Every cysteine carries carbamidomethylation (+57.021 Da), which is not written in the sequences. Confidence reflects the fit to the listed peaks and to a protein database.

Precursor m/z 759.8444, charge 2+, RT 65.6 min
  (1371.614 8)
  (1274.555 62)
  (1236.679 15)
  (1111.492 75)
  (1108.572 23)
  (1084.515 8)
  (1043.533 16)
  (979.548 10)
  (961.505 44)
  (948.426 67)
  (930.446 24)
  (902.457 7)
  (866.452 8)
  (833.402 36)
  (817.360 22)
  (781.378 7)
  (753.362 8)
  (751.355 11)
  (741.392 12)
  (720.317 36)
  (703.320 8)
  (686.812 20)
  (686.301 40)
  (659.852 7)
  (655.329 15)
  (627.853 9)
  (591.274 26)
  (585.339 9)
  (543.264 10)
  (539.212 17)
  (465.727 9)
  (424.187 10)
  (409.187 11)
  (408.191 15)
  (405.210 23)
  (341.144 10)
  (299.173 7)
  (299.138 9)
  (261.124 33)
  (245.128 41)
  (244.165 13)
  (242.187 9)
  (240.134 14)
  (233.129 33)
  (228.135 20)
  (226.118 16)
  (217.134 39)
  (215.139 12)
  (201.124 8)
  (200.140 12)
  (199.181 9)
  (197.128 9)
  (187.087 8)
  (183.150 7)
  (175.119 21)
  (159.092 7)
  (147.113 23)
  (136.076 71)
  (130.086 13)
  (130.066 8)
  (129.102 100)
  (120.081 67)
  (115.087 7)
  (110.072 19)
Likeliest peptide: FPYYDIEADTER (very strong, 99%)
PTMs: none
Bonds covered: 9 of 11
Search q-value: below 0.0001
Precursor neutral mass: 1517.674 Da
Stretches of unproven order: A8-D9, T10-E11
Fragment assignments: y9 = 1111.492, imm(Y) = 136.076, y8 = 948.426, imm(F) = 120.081, y10 = 1274.555, b2 = 245.128, a2 = 217.134, y6 = 720.317, y7 = 833.402, internal PY-CO = 233.129, internal PY = 261.124, y5 = 591.274, y3 = 405.210, y1 = 175.119, internal PYYD = 539.212, b3 = 408.191, internal PYY = 424.187, y11 = 1371.614

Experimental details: The sample was taken from Nasonia vitripennis. Cleavage enzyme: trypsin. Instrument | Q Exactive HF.